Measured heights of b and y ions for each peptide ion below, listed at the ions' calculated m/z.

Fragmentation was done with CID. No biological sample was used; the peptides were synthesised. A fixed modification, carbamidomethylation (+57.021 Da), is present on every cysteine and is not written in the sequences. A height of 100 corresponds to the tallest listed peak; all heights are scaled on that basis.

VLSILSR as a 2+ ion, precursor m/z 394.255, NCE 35
(175.119, 2) (y1);
(213.160, 36) (b2);
(262.151, 5) (y2);
(288.179, 2) (y5++);
(300.192, 6) (b3);
(344.721, 1) (y6++);
(375.235, 23) (y3);
(413.276, 2) (b4);
(488.319, 6) (y4);
(526.360, 3) (b5);
(575.351, 100) (y5);
(613.392, 1) (b6);
(688.435, 2) (y6)

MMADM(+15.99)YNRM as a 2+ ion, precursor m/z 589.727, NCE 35
(263.088, 30) (b2);
(292.136, 1) (y4++);
(306.159, 14) (y2);
(334.125, 15) (b3);
(365.654, 3) (y5++);
(420.202, 17) (y3);
(423.168, 4) (y6++);
(449.152, 16) (b4);
(458.686, 22) (y7++);
(515.201, 38) (b8++);
(524.206, 25) (y8++);
(583.266, 18) (y4);
(596.188, 1) (b5);
(730.301, 21) (y5);
(759.251, 6) (b6);
(845.328, 35) (y6);
(873.294, 4) (b7);
(916.365, 100) (y7);
(1029.395, 2) (b8);
(1047.406, 10) (y8)

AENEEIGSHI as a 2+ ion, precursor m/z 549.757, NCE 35
(201.087, 18) (b2);
(269.161, 12) (y2);
(315.130, 5) (b3);
(328.174, 1) (y6++);
(356.193, 10) (y3);
(392.695, 1) (y7++);
(413.214, 100) (y4);
(444.173, 14) (b4);
(449.717, 32) (y8++);
(484.209, 29) (b9++);
(514.238, 6) (y9++);
(526.298, 57) (y5);
(573.215, 20) (b5);
(655.341, 41) (y6);
(686.299, 37) (b6);
(743.321, 5) (b7);
(784.384, 18) (y7);
(830.353, 5) (b8);
(898.427, 63) (y8);
(967.412, 5) (b9);
(1027.469, 1) (y9)

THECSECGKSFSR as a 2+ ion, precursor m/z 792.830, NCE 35
(239.114, 35) (b2);
(262.151, 3) (y2);
(341.188, 1) (y6++);
(368.156, 35) (b3);
(409.219, 19) (y3);
(452.650, 3) (b7++);
(485.724, 2) (y8++);
(496.251, 77) (y4);
(528.187, 14) (b4);
(529.240, 3) (y9++);
(545.208, 3) (b9++);
(588.724, 1) (b10++);
(609.255, 4) (y10++);
(615.219, 3) (b5);
(624.346, 4) (y5);
(673.777, 50) (y11++);
(681.368, 41) (y6);
(705.774, 1) (b12++);
(742.306, 44) (y12++);
(744.262, 36) (b6);
(841.398, 57) (y7);
(904.292, 26) (b7);
(961.314, 6) (b8);
(970.441, 22) (y8);
(1057.473, 56) (y9);
(1089.409, 43) (b9);
(1176.441, 4) (b10);
(1217.504, 90) (y10);
(1323.509, 7) (b11);
(1346.546, 100) (y11);
(1410.541, 8) (b12)

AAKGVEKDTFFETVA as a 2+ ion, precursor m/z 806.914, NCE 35
(271.176, 1) (b3);
(290.171, 1) (y3);
(328.198, 1) (b4);
(342.706, 1) (b7++);
(400.219, 1) (b8++);
(419.214, 1) (y4);
(427.266, 5) (b5);
(524.277, 1) (b10++);
(529.264, 1) (y9++);
(556.309, 7) (b6);
(566.282, 1) (y5);
(593.785, 1) (y10++);
(597.811, 3) (b11++);
(643.319, 1) (y11++);
(662.333, 10) (b12++);
(684.404, 4) (b7);
(712.856, 32) (b13++);
(713.350, 32) (y6);
(735.877, 6) (y13++);
(762.391, 100) (b14++);
(771.396, 3) (y14++);
(799.431, 2) (b8);
(814.398, 1) (y7);
(900.479, 5) (b9);
(929.425, 1) (y8);
(1047.547, 8) (b10);
(1057.520, 2) (y9);
(1186.563, 3) (y10);
(1194.615, 7) (b11);
(1285.631, 1) (y11);
(1323.658, 6) (b12);
(1342.652, 3) (y12);
(1424.706, 1) (b13);
(1470.747, 1) (y13);
(1523.774, 1) (b14)